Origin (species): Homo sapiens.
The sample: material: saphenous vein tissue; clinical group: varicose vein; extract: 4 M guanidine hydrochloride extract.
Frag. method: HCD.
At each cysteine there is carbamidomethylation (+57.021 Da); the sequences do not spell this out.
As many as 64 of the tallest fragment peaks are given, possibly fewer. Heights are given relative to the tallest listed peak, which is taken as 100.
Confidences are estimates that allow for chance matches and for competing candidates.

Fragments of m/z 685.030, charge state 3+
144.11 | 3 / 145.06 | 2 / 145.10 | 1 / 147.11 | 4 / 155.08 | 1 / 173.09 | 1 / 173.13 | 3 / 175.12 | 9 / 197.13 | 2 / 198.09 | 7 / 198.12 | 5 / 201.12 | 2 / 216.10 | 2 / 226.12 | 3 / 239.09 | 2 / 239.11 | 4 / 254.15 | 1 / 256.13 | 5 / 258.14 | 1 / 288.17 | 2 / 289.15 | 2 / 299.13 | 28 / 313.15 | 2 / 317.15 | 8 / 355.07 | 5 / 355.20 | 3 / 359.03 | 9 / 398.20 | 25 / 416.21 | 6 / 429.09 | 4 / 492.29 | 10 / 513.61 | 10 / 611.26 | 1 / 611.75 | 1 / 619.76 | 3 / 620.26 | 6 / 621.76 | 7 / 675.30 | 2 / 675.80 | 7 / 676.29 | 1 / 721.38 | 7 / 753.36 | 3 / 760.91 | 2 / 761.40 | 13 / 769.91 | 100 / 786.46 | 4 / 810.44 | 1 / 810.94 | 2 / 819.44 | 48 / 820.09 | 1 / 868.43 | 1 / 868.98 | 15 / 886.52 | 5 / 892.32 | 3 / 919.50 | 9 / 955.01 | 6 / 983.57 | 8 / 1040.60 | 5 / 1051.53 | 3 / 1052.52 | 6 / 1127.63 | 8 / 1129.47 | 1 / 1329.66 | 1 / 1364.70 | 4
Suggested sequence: [+43.0058]-TATVVPPSGREEPCLLKR [probable, 90%]
Mods: carbamylation on the N-terminus
Calculated mass: 2052.0786 Da
Explained intensity: 66%
Source protein: Filamin-A (FLNA, P21333)
Residues: 1984-2001
Organism: Homo sapiens
Identified fragments:
175.12	y1
786.46	y6
721.38	y12++
769.91	y13++
819.44	y14++
868.98	y15++
919.50	y16++
145.06	b1
216.10	b2
317.15	b3
416.21	b4
760.91	y13-H2O++
761.40	y13-NH3++
810.44	y14-H2O++
810.94	y14-NH3++
198.09	b2-H2O
299.13	b3-H2O
398.20	b4-H2O
289.15	a3
145.10	AT-CO internal
155.08	AT-H2O internal
173.09	AT internal
173.13	TV-CO internal
197.13	VP internal
201.12	TV internal